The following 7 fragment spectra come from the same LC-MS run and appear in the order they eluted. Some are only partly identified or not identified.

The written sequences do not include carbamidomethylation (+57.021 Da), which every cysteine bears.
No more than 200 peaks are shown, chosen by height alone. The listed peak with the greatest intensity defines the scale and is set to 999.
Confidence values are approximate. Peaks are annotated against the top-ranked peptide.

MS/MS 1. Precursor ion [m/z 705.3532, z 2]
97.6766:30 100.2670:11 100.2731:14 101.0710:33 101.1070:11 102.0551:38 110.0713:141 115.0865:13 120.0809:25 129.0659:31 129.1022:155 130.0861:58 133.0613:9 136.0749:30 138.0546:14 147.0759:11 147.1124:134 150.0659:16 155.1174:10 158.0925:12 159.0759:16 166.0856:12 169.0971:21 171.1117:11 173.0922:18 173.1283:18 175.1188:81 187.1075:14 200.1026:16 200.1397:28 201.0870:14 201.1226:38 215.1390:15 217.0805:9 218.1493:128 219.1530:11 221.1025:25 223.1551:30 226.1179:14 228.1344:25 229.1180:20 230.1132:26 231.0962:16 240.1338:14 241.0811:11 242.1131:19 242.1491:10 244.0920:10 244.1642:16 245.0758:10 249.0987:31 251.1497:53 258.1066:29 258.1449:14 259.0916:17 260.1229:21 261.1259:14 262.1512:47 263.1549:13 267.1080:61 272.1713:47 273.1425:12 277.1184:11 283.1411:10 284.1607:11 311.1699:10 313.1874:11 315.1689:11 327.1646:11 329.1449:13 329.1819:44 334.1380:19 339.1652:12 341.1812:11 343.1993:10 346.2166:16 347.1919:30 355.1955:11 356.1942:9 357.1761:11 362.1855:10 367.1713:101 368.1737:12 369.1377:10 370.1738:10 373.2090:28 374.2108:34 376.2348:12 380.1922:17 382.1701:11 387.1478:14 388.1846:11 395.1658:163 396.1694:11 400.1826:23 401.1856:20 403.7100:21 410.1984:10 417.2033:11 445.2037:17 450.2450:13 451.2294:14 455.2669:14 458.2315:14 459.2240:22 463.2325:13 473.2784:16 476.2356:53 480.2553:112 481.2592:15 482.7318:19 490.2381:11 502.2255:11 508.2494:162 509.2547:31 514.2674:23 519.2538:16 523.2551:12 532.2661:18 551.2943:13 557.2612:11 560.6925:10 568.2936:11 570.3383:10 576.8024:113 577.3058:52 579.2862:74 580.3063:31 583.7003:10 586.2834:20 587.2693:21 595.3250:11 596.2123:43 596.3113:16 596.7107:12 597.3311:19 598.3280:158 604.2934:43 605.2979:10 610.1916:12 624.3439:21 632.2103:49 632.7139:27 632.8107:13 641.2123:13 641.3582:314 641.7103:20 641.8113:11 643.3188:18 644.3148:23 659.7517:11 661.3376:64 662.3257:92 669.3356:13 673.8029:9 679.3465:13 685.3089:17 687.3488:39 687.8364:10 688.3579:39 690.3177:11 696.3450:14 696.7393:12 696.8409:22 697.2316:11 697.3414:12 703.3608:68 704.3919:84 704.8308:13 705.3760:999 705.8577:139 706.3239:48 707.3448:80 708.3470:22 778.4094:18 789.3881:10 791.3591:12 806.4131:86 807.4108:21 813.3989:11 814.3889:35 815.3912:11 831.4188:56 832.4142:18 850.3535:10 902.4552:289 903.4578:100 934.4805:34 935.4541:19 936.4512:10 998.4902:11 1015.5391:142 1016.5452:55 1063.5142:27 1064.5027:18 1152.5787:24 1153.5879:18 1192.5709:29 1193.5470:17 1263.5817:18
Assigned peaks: none
Suggested sequence: no peptide assigned

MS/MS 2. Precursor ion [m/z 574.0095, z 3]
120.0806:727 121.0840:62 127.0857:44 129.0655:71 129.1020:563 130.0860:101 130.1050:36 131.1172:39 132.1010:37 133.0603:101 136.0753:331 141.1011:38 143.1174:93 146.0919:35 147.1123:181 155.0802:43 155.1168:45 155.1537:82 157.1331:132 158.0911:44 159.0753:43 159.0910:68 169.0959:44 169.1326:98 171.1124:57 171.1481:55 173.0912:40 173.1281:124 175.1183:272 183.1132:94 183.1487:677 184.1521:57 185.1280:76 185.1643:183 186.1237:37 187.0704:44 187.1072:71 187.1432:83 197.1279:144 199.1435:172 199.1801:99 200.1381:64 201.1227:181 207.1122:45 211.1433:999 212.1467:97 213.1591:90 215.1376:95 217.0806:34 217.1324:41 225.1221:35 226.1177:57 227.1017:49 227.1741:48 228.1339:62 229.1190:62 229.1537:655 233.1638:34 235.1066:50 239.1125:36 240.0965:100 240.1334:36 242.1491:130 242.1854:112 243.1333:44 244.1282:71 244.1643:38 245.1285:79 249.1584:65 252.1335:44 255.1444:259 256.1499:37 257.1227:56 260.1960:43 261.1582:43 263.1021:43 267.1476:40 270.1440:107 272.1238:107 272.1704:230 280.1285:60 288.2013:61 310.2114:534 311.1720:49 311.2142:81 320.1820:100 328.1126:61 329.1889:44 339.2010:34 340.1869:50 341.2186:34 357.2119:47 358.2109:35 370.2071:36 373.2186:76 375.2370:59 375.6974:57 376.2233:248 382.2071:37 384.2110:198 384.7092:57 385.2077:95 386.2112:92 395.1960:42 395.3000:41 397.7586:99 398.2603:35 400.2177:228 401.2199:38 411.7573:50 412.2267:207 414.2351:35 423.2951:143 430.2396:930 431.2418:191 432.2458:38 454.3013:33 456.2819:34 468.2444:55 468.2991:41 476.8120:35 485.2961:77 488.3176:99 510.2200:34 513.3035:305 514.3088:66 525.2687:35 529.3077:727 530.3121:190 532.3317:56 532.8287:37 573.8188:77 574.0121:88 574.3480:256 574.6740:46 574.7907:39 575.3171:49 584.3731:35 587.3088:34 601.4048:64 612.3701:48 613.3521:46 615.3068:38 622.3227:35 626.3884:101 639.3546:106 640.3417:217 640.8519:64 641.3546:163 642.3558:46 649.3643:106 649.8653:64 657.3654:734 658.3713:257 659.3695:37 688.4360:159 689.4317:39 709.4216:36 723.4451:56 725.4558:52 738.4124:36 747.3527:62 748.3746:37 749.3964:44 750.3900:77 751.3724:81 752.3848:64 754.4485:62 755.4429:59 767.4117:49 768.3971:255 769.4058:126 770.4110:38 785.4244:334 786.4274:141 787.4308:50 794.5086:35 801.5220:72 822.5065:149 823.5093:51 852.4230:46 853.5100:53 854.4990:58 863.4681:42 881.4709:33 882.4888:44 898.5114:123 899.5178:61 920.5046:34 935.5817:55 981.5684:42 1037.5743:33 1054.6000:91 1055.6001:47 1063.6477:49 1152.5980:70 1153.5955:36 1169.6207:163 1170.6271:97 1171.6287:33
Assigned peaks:
y1 +R	175.1183
y2 +P	272.1704
y3 +T	373.2186
y4 +G	430.2396
y5 +V	529.3077
y6 +Q	657.3654
y6^2	329.1889
y7 +Q	785.4244
y8 +L	898.5114
y10 +GV	1054.6000
y11 +D	1169.6207
y12^2 +K	649.3643
b2 +[Delta:H(2)C(2)]-IA	211.1433
b3 +V	310.2114
b4 +L	423.2951
b8	822.5065
b8^2	411.7573
b9 +L	935.5817
b9^2	468.2991
b10 +Q	1063.6477
b10^2	532.3317
y1-NH3	158.0911
y2-NH3	255.1444
y4-H2O	412.2267
y4-NH3^2	207.1122
y6-H2O	639.3546
y6-NH3	640.3417
y6-H2O^2	320.1820
y7-H2O	767.4117
y7-NH3	768.3971
y7-H2O^2	384.2110
y10-NH3	1037.5743
y11-NH3	1152.5980
y12-NH3^2	640.8519
a2	183.1487
a4	395.3000
a8	794.5086
int(AV-CO)	143.1174
int(GT)	159.0753
int(AV)	171.1124
int(VL-CO)	185.1643
int(QV-CO)	200.1381
int(VL)	213.1591
int(QV)	228.1339
int(LQ)	242.1491
int(LK)	242.1854
int(KD)	244.1282
int(QQ)	257.1227
int(DGV)	272.1238
int(VLQ)	341.2186
int(LKD)	357.2119
int(LQQ)	370.2071
int(DGVL)	385.2077
int(KDGV)	400.2177
int(LKDG)	414.2351
int(VLKD)	456.2819
a2 M+1	184.1521
b2 M+1	212.1467
y2-NH3 M+1	256.1499
b3 M+1	311.2142
y7-H2O^2 M+1	384.7092
int(KDGV) M+1	401.2199
y4 M+1	431.2418
y4 M+2	432.2458
y5 M+1	530.3121
b10^2 M+1	532.8287
y12^2 M+1	649.8653
y6 M+1	658.3713
y6 M+2	659.3695
y7-NH3 M+1	769.4058
y7-NH3 M+2	770.4110
y7 M+1	786.4274
y7 M+2	787.4308
b8 M+1	823.5093
y8 M+1	899.5178
y10 M+1	1055.6001
y11-NH3 M+1	1153.5955
y11 M+1	1170.6271
y11 M+2	1171.6287
Suggested sequence: [Delta:H(2)C(2)]-IAVLKDGVLQQVGTPR - 0.90
Explained intensity: 54%
Bonds covered: 13 of 15

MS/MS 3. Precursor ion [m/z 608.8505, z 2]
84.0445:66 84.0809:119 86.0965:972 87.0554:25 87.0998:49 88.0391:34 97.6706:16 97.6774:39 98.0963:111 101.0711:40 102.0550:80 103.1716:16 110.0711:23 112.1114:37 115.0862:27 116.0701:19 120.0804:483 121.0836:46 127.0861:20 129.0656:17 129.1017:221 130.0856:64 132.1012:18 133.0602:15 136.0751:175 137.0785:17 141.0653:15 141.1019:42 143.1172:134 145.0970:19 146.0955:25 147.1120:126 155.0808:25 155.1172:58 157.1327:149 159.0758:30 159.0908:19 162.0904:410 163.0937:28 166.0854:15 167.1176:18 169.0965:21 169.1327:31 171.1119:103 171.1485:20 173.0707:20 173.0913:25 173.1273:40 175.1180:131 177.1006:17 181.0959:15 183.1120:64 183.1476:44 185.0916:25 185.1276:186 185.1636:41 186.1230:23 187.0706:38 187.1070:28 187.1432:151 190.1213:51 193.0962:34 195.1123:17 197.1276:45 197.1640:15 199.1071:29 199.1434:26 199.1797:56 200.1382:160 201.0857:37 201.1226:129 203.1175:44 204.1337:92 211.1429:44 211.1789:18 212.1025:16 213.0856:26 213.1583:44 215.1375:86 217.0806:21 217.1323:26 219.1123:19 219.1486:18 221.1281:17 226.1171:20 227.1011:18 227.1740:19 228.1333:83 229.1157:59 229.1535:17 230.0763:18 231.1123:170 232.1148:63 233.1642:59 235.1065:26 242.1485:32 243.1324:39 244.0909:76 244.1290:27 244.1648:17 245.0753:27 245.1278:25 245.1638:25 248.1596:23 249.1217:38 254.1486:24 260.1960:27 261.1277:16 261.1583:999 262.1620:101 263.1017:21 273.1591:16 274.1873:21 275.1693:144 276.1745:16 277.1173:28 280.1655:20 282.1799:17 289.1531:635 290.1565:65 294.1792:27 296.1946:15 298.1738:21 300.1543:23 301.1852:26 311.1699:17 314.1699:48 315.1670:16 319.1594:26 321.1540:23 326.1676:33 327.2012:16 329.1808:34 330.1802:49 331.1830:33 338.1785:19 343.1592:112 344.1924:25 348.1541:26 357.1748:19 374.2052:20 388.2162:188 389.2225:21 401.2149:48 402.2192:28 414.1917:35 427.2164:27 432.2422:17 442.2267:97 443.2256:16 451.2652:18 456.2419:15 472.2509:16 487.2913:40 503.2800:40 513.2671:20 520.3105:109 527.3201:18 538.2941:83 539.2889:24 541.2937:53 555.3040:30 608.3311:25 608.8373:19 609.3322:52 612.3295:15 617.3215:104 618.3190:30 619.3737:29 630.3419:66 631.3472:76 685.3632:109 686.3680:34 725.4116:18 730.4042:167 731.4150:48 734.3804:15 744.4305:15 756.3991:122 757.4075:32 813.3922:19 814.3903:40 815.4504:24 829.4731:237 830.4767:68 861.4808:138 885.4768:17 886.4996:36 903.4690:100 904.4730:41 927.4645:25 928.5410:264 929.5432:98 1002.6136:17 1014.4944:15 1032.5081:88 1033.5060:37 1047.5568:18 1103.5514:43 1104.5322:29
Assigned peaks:
y1 +K	147.1120
y2 +G	204.1337
y3 +A	275.1693
y5 +DI	503.2800
y6 +N	617.3215
y7 +L	730.4042
y8 +V	829.4731
y9 +V	928.5410
b2 +[Delta:H(2)C(2)]-VY	289.1531
b4 +VV	487.2913
y1-H2O	129.1017
y1-NH3	130.0856
y2-H2O	186.1230
y2-NH3	187.1070
a1	98.0963
a2	261.1583
int(AG-CO)	101.0711
int(AG)	129.0656
int(IA-CO)	157.1327
int(VV-CO)	171.1485
int(IA)	185.1276
int(VL-CO)	185.1636
int(VV)	199.1434
int(LN-CO)	200.1382
int(DI-CO)	201.1226
int(VL)	213.1583
int(LN)	228.1333
int(DI)	229.1157
int(ND)	230.0763
int(IAG)	242.1485
int(DIA)	300.1543
int(VLN)	327.2012
int(LND)	343.1592
int(DIAG)	357.1748
int(VLND)	442.2267
int(LNDI)	456.2419
imm K-NH3	84.0809
imm L/I	86.0965
imm N	87.0554
imm D	88.0391
imm Y	136.0751
imm L/I M+1	87.0998
imm Y M+1	137.0785
a2 M+1	262.1620
y3 M+1	276.1745
b2 M+1	290.1565
int(VLND) M+1	443.2256
y6 M+1	618.3190
y8 M+1	830.4767
y9 M+1	929.5432
Suggested sequence: [Delta:H(2)C(2)]-VYVVLNDIAGK - 0.80

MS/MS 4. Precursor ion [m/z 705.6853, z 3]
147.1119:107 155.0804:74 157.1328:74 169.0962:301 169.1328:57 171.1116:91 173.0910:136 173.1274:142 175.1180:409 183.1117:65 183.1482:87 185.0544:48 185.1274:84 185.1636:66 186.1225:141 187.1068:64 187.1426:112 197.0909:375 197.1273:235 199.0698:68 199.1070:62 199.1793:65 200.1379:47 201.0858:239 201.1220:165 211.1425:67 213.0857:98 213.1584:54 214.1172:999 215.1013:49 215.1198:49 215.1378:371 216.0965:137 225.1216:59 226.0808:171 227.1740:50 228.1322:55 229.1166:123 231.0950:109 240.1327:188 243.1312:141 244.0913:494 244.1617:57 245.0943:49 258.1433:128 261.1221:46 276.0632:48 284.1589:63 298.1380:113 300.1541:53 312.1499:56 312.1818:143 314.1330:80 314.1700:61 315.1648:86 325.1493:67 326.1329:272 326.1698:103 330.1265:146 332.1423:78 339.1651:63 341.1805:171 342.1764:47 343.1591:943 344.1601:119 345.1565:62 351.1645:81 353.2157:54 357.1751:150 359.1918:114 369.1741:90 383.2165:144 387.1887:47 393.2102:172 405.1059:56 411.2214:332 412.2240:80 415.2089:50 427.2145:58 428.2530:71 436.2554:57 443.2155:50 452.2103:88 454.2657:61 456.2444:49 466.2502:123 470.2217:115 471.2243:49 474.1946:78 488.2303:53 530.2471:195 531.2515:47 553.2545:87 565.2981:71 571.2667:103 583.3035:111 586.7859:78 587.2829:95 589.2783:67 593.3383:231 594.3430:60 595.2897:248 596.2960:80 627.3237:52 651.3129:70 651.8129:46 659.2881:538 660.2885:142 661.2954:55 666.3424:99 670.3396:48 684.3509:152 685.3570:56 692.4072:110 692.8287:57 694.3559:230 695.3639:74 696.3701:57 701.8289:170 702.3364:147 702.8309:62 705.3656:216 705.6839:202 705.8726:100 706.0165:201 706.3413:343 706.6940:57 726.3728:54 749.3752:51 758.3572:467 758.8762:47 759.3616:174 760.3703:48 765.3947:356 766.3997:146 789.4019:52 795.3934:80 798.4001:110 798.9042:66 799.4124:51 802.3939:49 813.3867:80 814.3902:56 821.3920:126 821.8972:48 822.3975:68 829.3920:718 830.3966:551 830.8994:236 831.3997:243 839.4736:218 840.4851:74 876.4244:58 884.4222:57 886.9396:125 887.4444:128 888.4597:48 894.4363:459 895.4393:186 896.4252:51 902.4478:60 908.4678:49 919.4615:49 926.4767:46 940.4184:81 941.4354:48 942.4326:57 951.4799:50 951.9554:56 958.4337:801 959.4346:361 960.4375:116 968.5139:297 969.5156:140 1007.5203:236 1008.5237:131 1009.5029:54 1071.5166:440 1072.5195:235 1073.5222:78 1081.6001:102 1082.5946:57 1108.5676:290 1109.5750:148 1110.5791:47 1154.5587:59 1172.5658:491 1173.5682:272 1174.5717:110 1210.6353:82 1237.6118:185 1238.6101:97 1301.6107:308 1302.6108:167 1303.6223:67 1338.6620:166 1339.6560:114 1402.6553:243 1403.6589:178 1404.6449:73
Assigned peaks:
y1 +R	175.1180
y3 +AH	383.2165
y4 +M[Oxidation]	530.2471
y5 +E	659.2881
y6 +V	758.3572
y7 +A	829.3920
y8 +E	958.4337
y9 +L	1071.5166
y10 +T	1172.5658
y10^2	586.7859
y11 +E	1301.6107
y11^2	651.3129
y12 +T	1402.6553
y12^2	701.8289
y16^2	886.9396
b2 +VN	214.1172
b3 +Q[Deamidated]	343.1591
b4 +I	456.2444
y4-CH4SO	466.2502
y5-CH4SO	595.2897
y6-CH4SO	694.3559
y7-CH4SO	765.3947
y8-CH4SO	894.4363
y8-H2O	940.4184
y9-CH4SO	1007.5203
y10-CH4SO	1108.5676
y10-H2O	1154.5587
y11-CH4SO	1237.6118
y12-CH4SO	1338.6620
y12-H2O^2	692.8287
y15-H2O^2	821.3920
b2-NH3	197.0909
b3-H2O	325.1493
b3-NH3	326.1329
a2	186.1225
a3	315.1648
parent-CH4SO^3	684.3509
parent^3	705.6839
int(IG)	171.1116
int(EA-CO)	173.0910
int(SL-CO)	173.1274
int(SL-H2O)	183.1117
int(LT-CO)	187.1426
int(LT-H2O)	197.1273
int(EA)	201.0858
int(SL)	201.1220
int(TE-H2O)	213.0857
int(LT)	215.1378
int(NQ[Deamidated]-CO)	216.0965
int(VE)	229.1166
int(TE)	231.0950
int(IGS-H2O)	240.1327
int(Q[Deamidated]I)	243.1312
int(NQ[Deamidated])	244.0913
int(IGS)	258.1433
int(Q[Deamidated]IG)	300.1541
int(TET-H2O)	314.1330
int(LEA)	314.1700
int(TET)	332.1423
int(NQ[Deamidated]I)	357.1751
int(GSLT)	359.1918
b2 M+1	215.1198
int(NQ[Deamidated]) M+1	245.0943
b3 M+1	344.1601
y4 M+1	531.2515
y10^2 M+1	587.2829
y5-CH4SO M+1	596.2960
y11^2 M+1	651.8129
y5 M+1	660.2885
y5 M+2	661.2954
y6-CH4SO M+1	695.3639
y6-CH4SO M+2	696.3701
y12^2 M+1	702.3364
parent^3 M+1	706.0165
y6 M+1	759.3616
y6 M+2	760.3703
y7-CH4SO M+1	766.3997
y15-H2O^2 M+1	821.8972
y15-H2O^2 M+2	822.3975
y7 M+1	830.3966
y7 M+2	831.3997
y16^2 M+1	887.4444
y8-CH4SO M+1	895.4393
y8 M+1	959.4346
y8 M+2	960.4375
y9-CH4SO M+1	1008.5237
y9 M+1	1072.5195
y9 M+2	1073.5222
y10-CH4SO M+1	1109.5750
y10-CH4SO M+2	1110.5791
y10 M+1	1173.5682
y10 M+2	1174.5717
y11-CH4SO M+1	1238.6101
y11 M+1	1302.6108
y11 M+2	1303.6223
y12-CH4SO M+1	1339.6560
y12 M+1	1403.6589
Suggested sequence: VNQ[Deamidated]IGSLTETLEAVEM[Oxidation]AHR - 0.99
Explained intensity: 68%
Bonds covered: 14 of 18

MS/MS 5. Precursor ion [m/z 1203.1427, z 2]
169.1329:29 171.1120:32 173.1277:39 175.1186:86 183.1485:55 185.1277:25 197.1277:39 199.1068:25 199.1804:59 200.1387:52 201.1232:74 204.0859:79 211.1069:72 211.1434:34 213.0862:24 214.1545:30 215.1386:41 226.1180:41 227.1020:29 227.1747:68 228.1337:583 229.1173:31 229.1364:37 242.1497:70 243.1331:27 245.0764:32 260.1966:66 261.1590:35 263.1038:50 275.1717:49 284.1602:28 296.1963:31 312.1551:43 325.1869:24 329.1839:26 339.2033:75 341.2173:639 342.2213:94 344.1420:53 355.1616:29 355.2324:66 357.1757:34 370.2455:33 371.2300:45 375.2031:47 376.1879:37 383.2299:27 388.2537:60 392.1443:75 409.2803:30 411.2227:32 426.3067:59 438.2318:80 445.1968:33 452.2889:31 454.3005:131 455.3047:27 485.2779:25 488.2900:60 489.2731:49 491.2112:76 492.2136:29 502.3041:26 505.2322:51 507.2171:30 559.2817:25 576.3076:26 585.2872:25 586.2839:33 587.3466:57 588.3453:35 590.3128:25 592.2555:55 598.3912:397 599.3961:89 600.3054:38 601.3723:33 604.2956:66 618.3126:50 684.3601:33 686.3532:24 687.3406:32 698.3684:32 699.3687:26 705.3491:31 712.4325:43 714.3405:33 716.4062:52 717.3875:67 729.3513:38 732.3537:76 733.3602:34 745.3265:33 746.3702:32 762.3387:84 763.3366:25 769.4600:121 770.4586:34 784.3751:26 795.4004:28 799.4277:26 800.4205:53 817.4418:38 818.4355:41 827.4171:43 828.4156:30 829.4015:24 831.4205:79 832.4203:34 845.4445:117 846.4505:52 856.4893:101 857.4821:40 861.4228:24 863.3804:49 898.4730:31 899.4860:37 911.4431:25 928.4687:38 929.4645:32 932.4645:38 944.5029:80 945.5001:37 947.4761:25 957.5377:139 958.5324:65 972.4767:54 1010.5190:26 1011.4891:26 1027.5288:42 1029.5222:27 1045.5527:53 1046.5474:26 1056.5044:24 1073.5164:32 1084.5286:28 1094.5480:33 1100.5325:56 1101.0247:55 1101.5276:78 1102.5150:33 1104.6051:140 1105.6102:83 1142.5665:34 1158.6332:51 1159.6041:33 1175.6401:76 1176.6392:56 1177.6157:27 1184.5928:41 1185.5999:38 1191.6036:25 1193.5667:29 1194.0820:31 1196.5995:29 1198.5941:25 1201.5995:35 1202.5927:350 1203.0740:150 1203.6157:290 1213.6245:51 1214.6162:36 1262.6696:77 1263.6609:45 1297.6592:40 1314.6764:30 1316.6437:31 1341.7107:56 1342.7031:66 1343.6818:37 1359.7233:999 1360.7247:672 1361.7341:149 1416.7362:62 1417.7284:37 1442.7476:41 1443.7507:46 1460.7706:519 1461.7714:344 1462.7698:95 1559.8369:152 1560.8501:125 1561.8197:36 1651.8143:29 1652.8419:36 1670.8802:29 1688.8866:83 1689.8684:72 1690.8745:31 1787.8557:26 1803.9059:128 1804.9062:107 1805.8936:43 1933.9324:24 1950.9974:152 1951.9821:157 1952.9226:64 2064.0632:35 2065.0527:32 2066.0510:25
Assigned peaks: none
Suggested sequence: unknown

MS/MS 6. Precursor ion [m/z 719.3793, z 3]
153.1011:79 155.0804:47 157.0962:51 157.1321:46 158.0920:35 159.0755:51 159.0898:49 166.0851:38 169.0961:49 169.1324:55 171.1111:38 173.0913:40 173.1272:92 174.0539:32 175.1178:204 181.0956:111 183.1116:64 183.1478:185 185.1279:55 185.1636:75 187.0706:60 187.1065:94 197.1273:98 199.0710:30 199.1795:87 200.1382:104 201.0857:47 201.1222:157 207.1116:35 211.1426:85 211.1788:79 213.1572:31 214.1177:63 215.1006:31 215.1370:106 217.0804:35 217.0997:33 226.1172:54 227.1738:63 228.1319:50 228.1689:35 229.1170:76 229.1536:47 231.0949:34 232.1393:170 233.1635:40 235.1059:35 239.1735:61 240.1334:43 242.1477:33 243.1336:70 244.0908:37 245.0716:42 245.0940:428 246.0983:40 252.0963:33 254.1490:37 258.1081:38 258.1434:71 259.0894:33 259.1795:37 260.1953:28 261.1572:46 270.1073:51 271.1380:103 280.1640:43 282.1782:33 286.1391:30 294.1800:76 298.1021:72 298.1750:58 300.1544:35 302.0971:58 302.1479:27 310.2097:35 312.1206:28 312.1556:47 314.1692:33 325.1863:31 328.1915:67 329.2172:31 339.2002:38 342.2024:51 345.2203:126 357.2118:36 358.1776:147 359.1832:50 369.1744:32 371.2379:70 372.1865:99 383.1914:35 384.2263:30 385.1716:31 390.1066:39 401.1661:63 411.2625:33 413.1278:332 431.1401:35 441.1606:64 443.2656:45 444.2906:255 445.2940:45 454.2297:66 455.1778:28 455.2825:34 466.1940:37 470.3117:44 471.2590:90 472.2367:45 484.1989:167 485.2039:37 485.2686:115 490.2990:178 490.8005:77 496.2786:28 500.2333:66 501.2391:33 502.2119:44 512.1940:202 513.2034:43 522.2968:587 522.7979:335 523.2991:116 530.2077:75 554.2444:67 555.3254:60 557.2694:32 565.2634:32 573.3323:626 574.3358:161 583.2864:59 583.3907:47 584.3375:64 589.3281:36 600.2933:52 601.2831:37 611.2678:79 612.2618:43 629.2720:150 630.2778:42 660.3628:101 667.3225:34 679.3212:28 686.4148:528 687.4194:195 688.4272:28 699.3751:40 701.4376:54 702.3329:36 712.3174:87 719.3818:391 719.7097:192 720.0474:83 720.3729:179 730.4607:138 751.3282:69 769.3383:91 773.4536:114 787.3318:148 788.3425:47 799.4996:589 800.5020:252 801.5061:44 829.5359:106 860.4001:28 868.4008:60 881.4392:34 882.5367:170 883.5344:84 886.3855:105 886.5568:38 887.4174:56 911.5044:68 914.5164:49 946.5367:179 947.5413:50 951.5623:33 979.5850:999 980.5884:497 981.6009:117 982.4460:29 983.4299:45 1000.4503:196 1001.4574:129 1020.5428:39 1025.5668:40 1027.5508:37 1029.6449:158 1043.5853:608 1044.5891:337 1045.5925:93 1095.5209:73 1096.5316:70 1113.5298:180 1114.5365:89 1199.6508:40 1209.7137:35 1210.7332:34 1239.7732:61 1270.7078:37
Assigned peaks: none
Suggested sequence: no peptide assigned

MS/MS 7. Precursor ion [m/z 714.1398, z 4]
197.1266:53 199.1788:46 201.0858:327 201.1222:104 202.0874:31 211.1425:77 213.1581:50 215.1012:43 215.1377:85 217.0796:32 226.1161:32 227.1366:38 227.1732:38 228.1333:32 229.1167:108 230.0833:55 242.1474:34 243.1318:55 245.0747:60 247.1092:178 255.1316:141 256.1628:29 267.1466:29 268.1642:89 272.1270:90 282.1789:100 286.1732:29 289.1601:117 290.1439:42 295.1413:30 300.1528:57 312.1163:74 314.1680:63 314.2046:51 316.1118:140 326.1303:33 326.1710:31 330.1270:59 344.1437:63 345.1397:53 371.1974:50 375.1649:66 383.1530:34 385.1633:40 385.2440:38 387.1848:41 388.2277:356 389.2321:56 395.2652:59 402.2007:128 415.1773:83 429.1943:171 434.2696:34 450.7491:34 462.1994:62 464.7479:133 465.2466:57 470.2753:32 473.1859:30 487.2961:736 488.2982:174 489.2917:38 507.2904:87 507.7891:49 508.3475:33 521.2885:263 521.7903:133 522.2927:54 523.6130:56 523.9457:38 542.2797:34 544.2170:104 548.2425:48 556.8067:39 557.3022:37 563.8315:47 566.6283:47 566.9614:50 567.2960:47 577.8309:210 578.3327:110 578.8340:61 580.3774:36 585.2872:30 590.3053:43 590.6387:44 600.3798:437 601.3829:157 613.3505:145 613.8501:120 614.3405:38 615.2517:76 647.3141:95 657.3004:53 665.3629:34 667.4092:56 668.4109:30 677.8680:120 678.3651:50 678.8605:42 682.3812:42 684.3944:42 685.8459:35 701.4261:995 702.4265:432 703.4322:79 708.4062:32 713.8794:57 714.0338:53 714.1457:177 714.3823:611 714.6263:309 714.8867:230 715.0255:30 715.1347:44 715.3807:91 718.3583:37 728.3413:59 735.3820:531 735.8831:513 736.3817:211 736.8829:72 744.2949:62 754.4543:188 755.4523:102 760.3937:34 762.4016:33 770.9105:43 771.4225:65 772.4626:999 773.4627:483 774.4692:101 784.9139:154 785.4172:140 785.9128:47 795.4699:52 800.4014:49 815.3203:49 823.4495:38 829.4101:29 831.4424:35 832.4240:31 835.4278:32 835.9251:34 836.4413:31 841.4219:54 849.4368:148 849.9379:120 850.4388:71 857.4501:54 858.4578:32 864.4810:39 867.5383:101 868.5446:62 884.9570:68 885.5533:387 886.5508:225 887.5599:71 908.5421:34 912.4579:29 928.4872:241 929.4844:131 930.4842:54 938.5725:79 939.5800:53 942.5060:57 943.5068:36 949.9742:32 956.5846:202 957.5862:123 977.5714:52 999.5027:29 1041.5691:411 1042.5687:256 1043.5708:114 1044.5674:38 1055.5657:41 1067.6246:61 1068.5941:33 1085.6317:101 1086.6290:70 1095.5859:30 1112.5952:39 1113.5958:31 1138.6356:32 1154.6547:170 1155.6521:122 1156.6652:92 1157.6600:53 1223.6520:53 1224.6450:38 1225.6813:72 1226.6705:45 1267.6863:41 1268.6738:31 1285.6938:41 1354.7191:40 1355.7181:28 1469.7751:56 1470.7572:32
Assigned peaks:
y2 +NR	289.1601
y3 +V	388.2277
y4 +V	487.2961
y5 +L	600.3798
y6 +T	701.4261
y7 +A	772.4626
y8 +L	885.5533
y9 +A	956.5846
y10 +E	1085.6317
y12 +EA	1285.6938
y3-NH3	371.1974
y6-NH3	684.3944
y7-H2O	754.4543
y8-H2O	867.5383
y8-H2O^2	434.2696
y9-H2O	938.5725
y10-H2O	1067.6246
y10-NH3	1068.5941
y12-H2O	1267.6863
y12-NH3	1268.6738
int(ALA)	256.1628
int(LAT-H2O)	268.1642
int(PLA)	282.1789
int(LAT)	286.1732
int(VEA)	300.1528
int(EAE-H2O)	312.1163
int(IAE)	314.1680
int(TLV)	314.2046
int(AED)	316.1118
int(EDV-H2O)	326.1303
int(EAE)	330.1270
int(EDV)	344.1437
int(ATLV)	385.2440
int(PLAI)	395.2652
int(AEDV)	415.1773
int(IAED)	429.1943
int(EDVE)	473.1859
int(PLAII)	508.3475
y3 M+1	389.2321
y4 M+1	488.2982
y5 M+1	601.3829
y6 M+1	702.4265
y6 M+2	703.4322
y7-H2O M+1	755.4523
y7 M+1	773.4627
y7 M+2	774.4692
y8-H2O M+1	868.5446
y8 M+1	886.5508
y8 M+2	887.5599
y9-H2O M+1	939.5800
y9 M+1	957.5862
y10 M+1	1086.6290
Suggested sequence: VMQ[Deamidated]TGKPLAIIAEDVEAEALATLVVNR isolated at M+1 - 0.65; alternatively VMQTGKPLAIIAEDVEAEALATLVVNR isolated at M+2 - 0.25

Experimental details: Digested with trypsin. The spectra come from Q Exactive Plus, and fragmentation was by HCD.